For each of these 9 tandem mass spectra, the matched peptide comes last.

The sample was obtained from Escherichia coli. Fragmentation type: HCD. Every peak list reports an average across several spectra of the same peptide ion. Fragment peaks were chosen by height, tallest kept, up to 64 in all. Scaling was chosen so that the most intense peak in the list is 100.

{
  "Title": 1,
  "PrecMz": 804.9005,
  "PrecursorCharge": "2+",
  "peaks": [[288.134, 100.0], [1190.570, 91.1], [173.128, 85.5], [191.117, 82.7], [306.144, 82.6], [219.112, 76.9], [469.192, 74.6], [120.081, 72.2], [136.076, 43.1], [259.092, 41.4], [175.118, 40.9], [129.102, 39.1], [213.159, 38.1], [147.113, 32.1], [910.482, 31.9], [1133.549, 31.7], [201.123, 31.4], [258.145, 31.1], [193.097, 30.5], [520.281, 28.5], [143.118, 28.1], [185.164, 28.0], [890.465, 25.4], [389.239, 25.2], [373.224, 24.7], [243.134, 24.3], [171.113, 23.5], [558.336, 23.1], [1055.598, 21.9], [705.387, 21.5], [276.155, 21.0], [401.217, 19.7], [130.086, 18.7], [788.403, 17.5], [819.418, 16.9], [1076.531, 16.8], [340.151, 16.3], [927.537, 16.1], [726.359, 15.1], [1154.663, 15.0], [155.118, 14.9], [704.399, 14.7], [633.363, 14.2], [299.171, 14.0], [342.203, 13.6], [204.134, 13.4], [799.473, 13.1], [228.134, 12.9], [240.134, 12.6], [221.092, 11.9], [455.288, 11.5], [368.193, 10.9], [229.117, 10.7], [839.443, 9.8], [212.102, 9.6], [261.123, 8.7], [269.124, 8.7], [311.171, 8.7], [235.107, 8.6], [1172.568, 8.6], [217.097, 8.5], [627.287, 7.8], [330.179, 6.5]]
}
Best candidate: AFSIGGGQ(+0.98)ADALMLEK - 99%
Assigned peaks:
147.113 y1
276.155 y2
389.239 y3
520.281 y4
633.363 y5
704.399 y6
890.465 y8
1076.531 y10
1133.549 y11
1190.570 y12
219.112 b2
306.144 b3
129.102 y1-H2O
130.086 y1-NH3
258.145 y2-H2O
1172.568 y12-H2O
288.134 b3-H2O
401.217 b4-H2O
191.117 a2
143.118 internal IG-CO
171.113 internal IG
173.128 internal SI-CO
201.123 internal SI
217.097 internal FS-H2O
228.134 internal IGG
235.107 internal FS
243.134 internal LE
120.081 immonium F

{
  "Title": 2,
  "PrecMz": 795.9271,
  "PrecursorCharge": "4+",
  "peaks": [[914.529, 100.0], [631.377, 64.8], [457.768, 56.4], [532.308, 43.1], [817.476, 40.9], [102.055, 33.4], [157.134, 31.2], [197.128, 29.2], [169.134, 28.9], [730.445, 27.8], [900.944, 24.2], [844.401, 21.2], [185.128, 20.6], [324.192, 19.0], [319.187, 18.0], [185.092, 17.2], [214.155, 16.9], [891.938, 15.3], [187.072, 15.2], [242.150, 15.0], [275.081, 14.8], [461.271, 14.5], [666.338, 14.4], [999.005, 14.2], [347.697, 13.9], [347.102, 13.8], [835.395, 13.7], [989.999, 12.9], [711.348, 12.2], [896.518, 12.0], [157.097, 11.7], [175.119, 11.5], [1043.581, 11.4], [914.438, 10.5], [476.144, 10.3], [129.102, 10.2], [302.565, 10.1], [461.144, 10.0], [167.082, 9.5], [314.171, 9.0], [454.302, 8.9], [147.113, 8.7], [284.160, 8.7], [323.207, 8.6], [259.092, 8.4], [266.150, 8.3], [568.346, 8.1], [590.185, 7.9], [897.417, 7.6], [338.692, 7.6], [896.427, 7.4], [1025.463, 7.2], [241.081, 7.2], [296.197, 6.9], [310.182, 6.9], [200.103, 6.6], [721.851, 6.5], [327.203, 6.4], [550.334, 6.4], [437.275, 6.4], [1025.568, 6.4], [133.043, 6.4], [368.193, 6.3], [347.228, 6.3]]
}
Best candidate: VALRAM(+15.99)EAPLRQIVLNC(+57.02)GEEPSVVANTVK - 90%
Assigned peaks:
147.113 y1
347.228 y3
461.271 y4
532.308 y5
631.377 y6
730.445 y7
817.476 y8
914.529 y9
457.768 y9²⁺
1043.581 y10
896.518 b16²⁺
129.102 y1-H2O
1025.568 y10-H2O
266.150 internal PSV-H2O
284.160 internal PSV
327.203 internal VLN
347.102 internal C(+57.02)GE
454.302 internal QIVL
461.144 internal NC(+57.02)GE
476.144 internal C(+57.02)GEE
102.055 immonium E
133.043 immonium C(cam)

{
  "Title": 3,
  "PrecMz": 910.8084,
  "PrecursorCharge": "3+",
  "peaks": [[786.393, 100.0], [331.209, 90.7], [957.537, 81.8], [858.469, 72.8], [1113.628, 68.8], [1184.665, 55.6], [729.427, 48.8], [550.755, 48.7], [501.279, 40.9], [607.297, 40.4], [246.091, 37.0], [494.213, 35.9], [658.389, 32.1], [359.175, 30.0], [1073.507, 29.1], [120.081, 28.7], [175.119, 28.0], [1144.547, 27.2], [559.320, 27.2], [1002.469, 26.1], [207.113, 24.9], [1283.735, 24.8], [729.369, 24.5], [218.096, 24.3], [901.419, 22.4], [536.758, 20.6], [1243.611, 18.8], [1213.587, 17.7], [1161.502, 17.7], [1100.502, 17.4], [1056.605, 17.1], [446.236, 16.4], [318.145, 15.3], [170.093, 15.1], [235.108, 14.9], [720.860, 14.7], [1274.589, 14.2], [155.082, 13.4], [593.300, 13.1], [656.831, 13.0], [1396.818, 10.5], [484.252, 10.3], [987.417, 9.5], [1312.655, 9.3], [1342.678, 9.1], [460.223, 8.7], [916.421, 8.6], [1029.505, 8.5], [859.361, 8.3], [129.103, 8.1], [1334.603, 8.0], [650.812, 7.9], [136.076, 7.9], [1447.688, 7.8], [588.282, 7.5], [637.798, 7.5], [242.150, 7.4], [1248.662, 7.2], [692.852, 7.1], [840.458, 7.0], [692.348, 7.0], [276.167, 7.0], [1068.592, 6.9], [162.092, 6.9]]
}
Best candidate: FSPGYMAMAHQLLVAGVVEAVIDGVR - 99%
Assigned peaks:
175.119 y1
331.209 y3
446.236 y4
559.320 y5
658.389 y6
729.427 y7
858.469 y8
957.537 y9
1056.605 y10
1113.628 y11
1184.665 y12
1283.735 y13
1396.818 y14
1248.662 y24²⁺
235.108 b2
1334.603 b12
1447.688 b13
840.458 y8-H2O
207.113 a2
155.082 internal PG
242.150 internal QL
318.145 internal PGY
120.081 immonium F
136.076 immonium Y

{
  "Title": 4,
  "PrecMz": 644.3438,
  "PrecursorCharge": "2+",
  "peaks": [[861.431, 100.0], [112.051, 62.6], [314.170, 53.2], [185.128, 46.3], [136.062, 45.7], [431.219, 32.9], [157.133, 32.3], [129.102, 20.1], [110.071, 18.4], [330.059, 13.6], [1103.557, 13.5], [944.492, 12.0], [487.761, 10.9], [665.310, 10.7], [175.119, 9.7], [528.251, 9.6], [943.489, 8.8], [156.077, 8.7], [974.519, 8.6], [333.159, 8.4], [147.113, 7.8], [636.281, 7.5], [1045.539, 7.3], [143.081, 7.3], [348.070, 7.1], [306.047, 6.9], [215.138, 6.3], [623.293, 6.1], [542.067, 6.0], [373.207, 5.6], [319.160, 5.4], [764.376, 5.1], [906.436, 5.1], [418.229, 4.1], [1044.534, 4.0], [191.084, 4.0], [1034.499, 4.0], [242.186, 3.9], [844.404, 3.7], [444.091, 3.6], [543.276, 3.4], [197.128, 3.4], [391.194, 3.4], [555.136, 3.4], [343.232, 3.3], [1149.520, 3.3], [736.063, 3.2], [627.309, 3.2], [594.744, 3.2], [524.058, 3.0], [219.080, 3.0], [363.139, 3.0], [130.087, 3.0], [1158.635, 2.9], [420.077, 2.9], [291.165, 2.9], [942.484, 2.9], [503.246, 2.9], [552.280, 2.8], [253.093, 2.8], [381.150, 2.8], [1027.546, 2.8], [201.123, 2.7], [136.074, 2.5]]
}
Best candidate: AIEIPVHHAE(+15.99)R - 99%
Assigned peaks:
175.119 y1
391.194 y3
528.251 y4
665.310 y5
333.159 y5²⁺
764.376 y6
861.431 y7
431.219 y7²⁺
974.519 y8
487.761 y8²⁺
1103.557 y9
552.280 y9²⁺
185.128 b2
314.170 b3
844.404 y7-NH3
543.276 y9-H2O²⁺
157.133 a2
197.128 internal PV
110.071 immonium H

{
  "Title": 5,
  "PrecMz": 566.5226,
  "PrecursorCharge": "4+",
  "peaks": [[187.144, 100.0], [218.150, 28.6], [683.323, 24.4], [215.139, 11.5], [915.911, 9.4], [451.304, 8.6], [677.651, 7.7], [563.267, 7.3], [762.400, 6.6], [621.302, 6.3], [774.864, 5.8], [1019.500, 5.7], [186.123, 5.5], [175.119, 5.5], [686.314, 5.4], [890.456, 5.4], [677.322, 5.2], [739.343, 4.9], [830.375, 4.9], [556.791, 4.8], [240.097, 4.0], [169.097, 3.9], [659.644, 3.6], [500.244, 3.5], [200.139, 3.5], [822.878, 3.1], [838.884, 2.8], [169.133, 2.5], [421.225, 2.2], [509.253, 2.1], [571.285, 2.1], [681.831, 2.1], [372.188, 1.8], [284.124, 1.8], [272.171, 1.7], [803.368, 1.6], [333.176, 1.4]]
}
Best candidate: TIADK(+58.01)QADTNQEQAKTEDAK - 99%
Assigned peaks:
218.150 y2
333.176 y3
563.267 y5
762.400 y7
890.456 y8
1019.500 y9
681.831 y12²⁺
739.343 y13²⁺
774.864 y14²⁺
838.884 y15²⁺
215.139 b2
200.139 y2-H2O
830.375 y15-NH3²⁺
187.144 a2

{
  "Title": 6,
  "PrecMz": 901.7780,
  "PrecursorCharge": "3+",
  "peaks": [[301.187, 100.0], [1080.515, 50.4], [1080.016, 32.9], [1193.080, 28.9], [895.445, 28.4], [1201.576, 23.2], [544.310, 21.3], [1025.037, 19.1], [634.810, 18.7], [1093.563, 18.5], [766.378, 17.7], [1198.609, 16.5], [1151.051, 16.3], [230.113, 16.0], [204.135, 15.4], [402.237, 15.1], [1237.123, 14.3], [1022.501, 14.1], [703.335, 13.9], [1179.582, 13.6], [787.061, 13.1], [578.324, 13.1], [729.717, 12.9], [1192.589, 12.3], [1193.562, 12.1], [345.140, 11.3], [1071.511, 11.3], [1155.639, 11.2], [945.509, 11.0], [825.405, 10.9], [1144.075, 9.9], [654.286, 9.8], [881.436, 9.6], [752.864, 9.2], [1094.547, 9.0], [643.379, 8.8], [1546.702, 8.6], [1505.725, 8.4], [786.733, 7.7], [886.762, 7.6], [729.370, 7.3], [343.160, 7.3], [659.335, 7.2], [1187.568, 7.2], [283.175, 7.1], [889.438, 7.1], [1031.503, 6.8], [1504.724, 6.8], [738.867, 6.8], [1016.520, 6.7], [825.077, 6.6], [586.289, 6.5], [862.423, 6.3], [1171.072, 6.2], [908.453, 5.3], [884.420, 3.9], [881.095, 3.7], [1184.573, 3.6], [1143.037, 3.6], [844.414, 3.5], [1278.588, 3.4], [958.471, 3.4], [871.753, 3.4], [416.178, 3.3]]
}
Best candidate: TQDATHGNSLSHRVPGS(+15.99)IGQNQTPGK - 90%
Assigned peaks:
204.135 y2
301.187 y3
402.237 y4
787.061 y23³⁺
825.405 y24³⁺
230.113 b2
345.140 b3
416.178 b4
654.286 b6
703.335 b13²⁺
1504.724 b14
752.864 b14²⁺
881.436 b17²⁺
283.175 y3-H2O
1016.520 y20-H2O²⁺
1171.072 y23-H2O²⁺
1143.037 b22-NH3²⁺
1193.080 b23-H2O²⁺
1193.562 b23-NH3²⁺
1505.725 b14 isotope

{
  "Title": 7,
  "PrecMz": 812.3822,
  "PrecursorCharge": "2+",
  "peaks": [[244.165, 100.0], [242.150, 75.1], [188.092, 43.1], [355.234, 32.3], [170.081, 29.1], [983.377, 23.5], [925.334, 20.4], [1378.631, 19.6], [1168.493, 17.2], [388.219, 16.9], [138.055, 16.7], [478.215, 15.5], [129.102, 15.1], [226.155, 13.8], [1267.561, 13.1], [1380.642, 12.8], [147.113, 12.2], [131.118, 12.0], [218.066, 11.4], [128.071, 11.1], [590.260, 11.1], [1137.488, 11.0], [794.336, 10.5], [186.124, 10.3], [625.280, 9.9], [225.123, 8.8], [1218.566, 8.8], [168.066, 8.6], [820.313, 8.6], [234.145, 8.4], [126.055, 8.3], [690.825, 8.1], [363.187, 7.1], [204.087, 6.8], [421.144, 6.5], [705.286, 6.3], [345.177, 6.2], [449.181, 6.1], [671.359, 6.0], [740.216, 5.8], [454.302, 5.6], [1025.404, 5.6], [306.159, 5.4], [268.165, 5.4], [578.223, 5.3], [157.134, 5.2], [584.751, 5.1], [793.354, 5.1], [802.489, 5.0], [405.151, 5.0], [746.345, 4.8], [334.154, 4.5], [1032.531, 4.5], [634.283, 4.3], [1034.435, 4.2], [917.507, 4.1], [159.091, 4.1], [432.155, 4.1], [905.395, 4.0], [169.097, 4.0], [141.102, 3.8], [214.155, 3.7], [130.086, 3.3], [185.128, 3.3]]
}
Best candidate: LQIVK(+58.01)YDDAC(+58.01)DPK - 90%
Assigned peaks:
147.113 y1
244.165 y2
242.150 b2
355.234 b3
454.302 b4
129.102 y1-H2O
130.086 y1-NH3
226.155 y2-H2O
225.123 b2-NH3
214.155 a2

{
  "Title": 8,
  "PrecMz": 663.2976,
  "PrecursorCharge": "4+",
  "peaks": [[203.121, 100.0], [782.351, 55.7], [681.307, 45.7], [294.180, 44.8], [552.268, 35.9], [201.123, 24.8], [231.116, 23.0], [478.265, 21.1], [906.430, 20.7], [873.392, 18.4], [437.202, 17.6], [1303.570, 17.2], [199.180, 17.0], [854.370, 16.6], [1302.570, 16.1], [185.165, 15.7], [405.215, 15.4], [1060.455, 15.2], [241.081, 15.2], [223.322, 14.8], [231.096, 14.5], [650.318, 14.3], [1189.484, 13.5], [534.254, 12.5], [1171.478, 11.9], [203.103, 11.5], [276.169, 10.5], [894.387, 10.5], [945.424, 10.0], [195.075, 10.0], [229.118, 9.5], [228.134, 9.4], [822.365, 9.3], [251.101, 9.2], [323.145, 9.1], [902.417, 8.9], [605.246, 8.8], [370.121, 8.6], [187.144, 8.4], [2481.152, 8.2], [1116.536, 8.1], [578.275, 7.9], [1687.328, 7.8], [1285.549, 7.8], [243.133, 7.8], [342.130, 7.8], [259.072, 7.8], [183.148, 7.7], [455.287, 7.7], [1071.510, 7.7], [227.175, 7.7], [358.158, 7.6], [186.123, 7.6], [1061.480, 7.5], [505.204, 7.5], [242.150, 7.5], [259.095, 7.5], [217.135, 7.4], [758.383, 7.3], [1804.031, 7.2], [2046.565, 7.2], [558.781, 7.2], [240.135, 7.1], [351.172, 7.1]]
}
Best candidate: MVEMSKYDNHLLEDYTEEEFK - 90%
Assigned peaks:
294.180 y2
552.268 y4
681.307 y5
782.351 y6
945.424 y7
1060.455 y8
1189.484 y9
1302.570 y10
231.116 b2
276.169 y2-H2O
405.215 y3-H2O
534.254 y4-H2O
1171.478 y9-H2O
1285.549 y10-NH3
203.121 a2
199.180 internal LL-CO
201.123 internal VE-CO
203.103 internal TE-CO
227.175 internal LL
229.118 internal VE
231.096 internal TE
241.081 internal EE-H2O
243.133 internal LE
259.095 internal EE
358.158 internal LED
1303.570 y10 isotope

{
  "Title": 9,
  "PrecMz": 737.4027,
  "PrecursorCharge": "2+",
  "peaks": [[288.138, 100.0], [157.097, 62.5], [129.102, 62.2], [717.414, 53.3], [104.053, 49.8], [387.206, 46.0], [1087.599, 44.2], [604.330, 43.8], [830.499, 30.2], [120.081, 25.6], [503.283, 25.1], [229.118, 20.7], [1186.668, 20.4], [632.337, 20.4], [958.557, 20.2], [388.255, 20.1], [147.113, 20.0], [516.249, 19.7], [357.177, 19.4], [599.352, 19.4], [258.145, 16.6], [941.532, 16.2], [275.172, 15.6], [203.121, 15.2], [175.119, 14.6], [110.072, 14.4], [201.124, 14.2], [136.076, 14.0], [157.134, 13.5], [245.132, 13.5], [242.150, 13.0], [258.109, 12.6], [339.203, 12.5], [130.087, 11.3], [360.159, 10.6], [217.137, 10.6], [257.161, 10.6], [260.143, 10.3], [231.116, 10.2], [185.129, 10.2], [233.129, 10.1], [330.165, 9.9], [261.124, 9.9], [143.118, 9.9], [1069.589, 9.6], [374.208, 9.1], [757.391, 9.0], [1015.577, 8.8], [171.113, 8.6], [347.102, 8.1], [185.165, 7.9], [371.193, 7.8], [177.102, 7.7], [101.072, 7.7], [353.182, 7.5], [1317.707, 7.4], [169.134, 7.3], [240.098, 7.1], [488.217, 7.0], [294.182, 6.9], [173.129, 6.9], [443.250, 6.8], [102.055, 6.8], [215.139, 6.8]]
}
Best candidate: (+43.01)-LMVEQILTDLQK - 99%
Assigned peaks:
147.113 y1
275.172 y2
388.255 y3
503.283 y4
604.330 y5
717.414 y6
830.499 y7
958.557 y8
1087.599 y9
1186.668 y10
1317.707 y11
157.097 b1
288.138 b2
387.206 b3
516.249 b4
757.391 b6
130.087 y1-NH3
257.161 y2-H2O
258.145 y2-NH3
941.532 y8-NH3
1069.589 y9-H2O
129.102 a1
260.143 a2
201.124 internal VE-CO
203.121 internal MV-CO
215.139 internal LT
229.118 internal VE
231.116 internal MV
240.098 internal EQ-H2O
242.150 internal QI
258.109 internal EQ
330.165 internal LTD
353.182 internal EQI-H2O
357.177 internal VEQ
360.159 internal MVE
371.193 internal EQI
443.250 internal ILTD
488.217 internal MVEQ
101.072 immonium Q
102.055 immonium E
104.053 immonium M